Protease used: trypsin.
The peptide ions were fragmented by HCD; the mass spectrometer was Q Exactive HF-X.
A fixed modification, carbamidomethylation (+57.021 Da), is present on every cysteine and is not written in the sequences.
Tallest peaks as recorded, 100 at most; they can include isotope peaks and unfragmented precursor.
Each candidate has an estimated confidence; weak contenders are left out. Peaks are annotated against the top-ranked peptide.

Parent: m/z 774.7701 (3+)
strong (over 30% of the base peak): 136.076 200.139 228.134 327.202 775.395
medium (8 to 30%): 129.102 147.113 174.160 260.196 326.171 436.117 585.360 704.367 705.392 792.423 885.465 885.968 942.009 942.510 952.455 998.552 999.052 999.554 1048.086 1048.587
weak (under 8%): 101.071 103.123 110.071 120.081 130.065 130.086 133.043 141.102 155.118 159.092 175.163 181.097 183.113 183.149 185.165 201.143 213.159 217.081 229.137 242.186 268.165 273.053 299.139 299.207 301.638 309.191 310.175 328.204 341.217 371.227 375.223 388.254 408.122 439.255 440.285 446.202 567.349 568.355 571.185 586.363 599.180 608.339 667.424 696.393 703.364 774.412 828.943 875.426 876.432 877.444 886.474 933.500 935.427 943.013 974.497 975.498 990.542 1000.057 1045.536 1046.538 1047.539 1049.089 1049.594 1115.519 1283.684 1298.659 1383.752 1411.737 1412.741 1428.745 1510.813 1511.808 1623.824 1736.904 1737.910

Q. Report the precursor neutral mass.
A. 2321.288 Da. Working: subtract the proton mass 1.00728 from the m/z, then multiply by 3.

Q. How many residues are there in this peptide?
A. Length: 20 residues.

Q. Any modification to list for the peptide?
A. No reportable modification.

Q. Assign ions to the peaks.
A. Q immonium = 101.071; F immonium = 120.081; y1-H2O = 129.102; y1-NH3 = 130.086; y1 = 147.113; int(LV-CO) = 185.165; a2 = 200.139; a2 isotope = 201.143; int(LV) = 213.159; b2 = 228.134; b2 isotope = 229.137; y2-H2O = 242.186; y2 = 260.196; a3 = 299.207; b3-H2O = 309.191; b3-NH3 = 310.175; int(PID) = 326.171; b3 = 327.202; b3 isotope = 328.204; int(ILN) = 341.217; y3 = 375.223; int(PIDL) = 439.255; b4 = 440.285; y5-H2O = 567.349; y5 = 585.360; y5 isotope = 586.363; y6-NH3 = 696.393; y15^2 = 885.465; y15^2 isotope = 885.968; y15^2 2nd isotope = 886.474; y16-NH3^2 = 933.500; y16^2 = 942.009; y16^2 isotope = 942.510; y16^2 2nd isotope = 943.013; y17^2 = 998.552; y17^2 isotope = 999.052; y17^2 2nd isotope = 999.554; y17^2 3rd isotope = 1000.057; y18^2 = 1048.086; y18^2 isotope = 1048.587; y18^2 2nd isotope = 1049.089; y18^2 3rd isotope = 1049.594; y12 = 1428.745

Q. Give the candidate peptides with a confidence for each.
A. NLVILNARPSQQFQQPIDLK
Confidence in the match: 99%
Other contenders: none close

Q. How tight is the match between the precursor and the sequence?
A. Calculated m/z: 774.7691; error: +1.3 ppm.

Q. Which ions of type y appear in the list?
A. y1, y2, y3, y5, y12, y15, y16, y17 and y18.

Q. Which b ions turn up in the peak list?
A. b2, b3 and b4.